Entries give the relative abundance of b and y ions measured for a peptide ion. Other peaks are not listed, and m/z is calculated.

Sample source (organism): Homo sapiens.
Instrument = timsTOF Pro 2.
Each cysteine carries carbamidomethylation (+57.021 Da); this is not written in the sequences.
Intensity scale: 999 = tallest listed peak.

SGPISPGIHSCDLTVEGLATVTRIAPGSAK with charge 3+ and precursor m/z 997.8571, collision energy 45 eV
242.1135 999 b3
355.1976 586 b4
442.2296 486 b5
459.2562 463 y5
643.3774 580 y7
671.3961 714 y14++
846.4468 391 b9
933.4789 441 b10
999.5945 407 y10
1100.6422 391 y11
1142.0917 497 y22++
1227.1445 603 y24++
1267.1576 335 b25++
1375.7289 396 y27++

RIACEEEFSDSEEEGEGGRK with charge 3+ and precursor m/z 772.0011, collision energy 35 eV
360.2354 544 y3
417.2568 999 y4
501.2602 698 b4
539.2440 704 y10++
603.3209 365 y6
630.3028 730 b5
662.7773 672 b11++
713.8077 711 y13++
732.3635 480 y7
759.3454 647 b6
861.4061 346 y8
888.3880 70 b7
1035.4564 461 b8
1079.4475 397 y19++
1122.4884 480 b9
1192.5077 327 y11
1237.5154 359 b10
1324.5474 461 b11
1453.5900 340 b12

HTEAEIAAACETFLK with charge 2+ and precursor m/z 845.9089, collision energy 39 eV
239.1139 649 b2
368.1565 792 b3
439.1936 749 b4
508.3130 685 y4
568.2361 649 b5
637.3555 542 y5
681.3203 999 b6
752.3574 350 b7
797.3862 878 y6
823.3945 421 b8
868.4233 435 y7
894.4316 835 b9
939.4604 457 y8
1010.4976 606 y9
1054.4623 143 b10
1123.5817 407 y10
1183.5048 521 b11
1252.6241 635 y11
1323.6614 178 y12
1452.7039 364 y13
1553.7516 71 y14

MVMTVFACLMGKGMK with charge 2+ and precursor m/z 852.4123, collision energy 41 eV
231.1162 855 b2
335.1747 491 y3
362.1566 497 b3
463.2043 999 b4
463.2697 468 y4
520.2912 745 y5
562.2728 358 b5
651.3317 519 y6
709.3412 445 b6
764.4157 508 y7
780.3783 647 b7
924.4464 624 y8
940.4089 214 b8
995.4835 930 y9
1053.4930 248 b9
1142.5519 745 y10
1184.5334 387 b10
1241.6204 115 y11
1342.6680 416 y12
1426.6714 335 b13
1473.7085 104 y13
1557.7119 115 b14